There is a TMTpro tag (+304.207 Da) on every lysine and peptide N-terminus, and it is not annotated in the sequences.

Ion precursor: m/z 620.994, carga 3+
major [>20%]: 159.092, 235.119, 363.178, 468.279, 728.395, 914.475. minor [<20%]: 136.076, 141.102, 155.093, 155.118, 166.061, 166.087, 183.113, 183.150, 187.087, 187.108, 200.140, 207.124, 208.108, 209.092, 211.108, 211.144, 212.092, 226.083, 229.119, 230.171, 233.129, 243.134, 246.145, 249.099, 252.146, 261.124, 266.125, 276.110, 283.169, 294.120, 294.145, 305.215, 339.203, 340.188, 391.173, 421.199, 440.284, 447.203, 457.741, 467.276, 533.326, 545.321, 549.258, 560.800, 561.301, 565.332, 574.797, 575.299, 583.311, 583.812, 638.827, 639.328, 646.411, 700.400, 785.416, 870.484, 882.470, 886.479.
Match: YPYWPHQPIENL
Assignment confidence: 0.99
Mods: only the fixed ones; Formula: C84[13C]7H126N18[15N]2O22; Matched intensity: 75%; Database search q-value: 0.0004; From protein: ATP synthase peripheral stalk subunit d, mitochondrial (Atp5pd, P31399); Protein positions: 150-161; Order not shown by the fragments: P5-H6, P8-E10, N11-L12
Annotation: 246.15: y2, 468.28: b1, 565.33: b2, 728.40: b3, 914.48: b4, 574.80: b6^2, 638.83: b7^2, 229.12: y2-NH3, 440.28: a1, 700.40: a3, 886.48: a4, 183.15: PI-CO internal, 207.12: PH-CO internal, 211.14: PI internal, 233.13: PY-CO internal, 235.12: PH internal, 243.13: IE internal, 261.12: PY internal, 266.13: HQ internal, 339.20: QPI internal, 340.19: PIE internal, 363.18: PHQ internal, 421.20: WPH internal, 447.20: PYW internal, 549.26: WPHQ internal, 136.08: imm Y, 159.09: imm W, 305.22: intact tag, 575.30: b6^2+i, 639.33: b7^2+i

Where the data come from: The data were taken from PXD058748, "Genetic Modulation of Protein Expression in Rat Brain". The biological source of the sample is Rattus norvegicus. Cleavage enzyme: trypsin. Spectra from Orbitrap Fusion, fragmentation method HCD.